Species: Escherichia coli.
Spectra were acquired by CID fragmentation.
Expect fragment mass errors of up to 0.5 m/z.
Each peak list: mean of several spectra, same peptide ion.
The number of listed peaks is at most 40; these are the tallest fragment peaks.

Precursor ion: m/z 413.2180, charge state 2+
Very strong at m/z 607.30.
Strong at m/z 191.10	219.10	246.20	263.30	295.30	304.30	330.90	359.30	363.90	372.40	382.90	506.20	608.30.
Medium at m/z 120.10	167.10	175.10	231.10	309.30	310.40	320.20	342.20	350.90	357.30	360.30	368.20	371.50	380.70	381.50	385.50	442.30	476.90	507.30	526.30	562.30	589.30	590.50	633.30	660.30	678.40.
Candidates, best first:
1) FATM[Oxidation]LAR - firm
Molecular formula: C36H60N10O10S
Theoretical neutral mass: 824.4215 Da
Bonds covered: 6 of 6
Protein match: Tellurite methyltransferase (tehB, P25397)
Species: Escherichia coli
Order taken from the database: none
What each peak is: {"y1+": 175.10, "y2+": 246.20, "y3+": 359.30, "y4+": 506.20, "y5+": 607.30, "y5++": 304.30, "y6+": 678.40, "b2+": 219.10, "b3+": 320.20, "y3-NH3+": 342.20, "y5-H2O+": 589.30, "y5-H2O++": 295.30, "y6-H2O+": 660.30, "y6-H2O++": 330.90, "b5-H2O+": 562.30, "b6-H2O+": 633.30, "a2+": 191.10, "y3+ iso1": 360.30, "y4+ iso1": 507.30, "y5+ iso1": 608.30}